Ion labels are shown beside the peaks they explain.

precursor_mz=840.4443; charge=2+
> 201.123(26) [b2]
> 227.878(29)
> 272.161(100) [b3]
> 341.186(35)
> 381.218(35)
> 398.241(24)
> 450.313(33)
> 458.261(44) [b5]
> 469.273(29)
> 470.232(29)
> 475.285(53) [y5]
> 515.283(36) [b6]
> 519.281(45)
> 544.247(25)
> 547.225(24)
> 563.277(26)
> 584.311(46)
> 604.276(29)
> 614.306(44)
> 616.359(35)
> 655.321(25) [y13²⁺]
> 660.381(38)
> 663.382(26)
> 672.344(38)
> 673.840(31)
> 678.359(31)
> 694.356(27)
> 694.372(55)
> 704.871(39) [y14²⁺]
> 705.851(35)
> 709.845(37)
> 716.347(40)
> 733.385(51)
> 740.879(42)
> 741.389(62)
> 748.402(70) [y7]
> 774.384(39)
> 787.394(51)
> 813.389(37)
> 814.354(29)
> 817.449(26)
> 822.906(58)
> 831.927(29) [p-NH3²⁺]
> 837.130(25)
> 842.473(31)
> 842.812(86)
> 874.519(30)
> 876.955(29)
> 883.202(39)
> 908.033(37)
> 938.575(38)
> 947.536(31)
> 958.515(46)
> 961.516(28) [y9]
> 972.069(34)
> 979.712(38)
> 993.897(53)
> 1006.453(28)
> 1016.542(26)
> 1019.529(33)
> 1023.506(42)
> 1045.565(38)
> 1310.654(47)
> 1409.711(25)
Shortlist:
1) TVAVSGFGNVAW(ox)GAVTK - very low, 35%
Observed mass: 1678.874 Da

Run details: Proteins were proteolysed with trypsin. The data come from timsTOF Pro.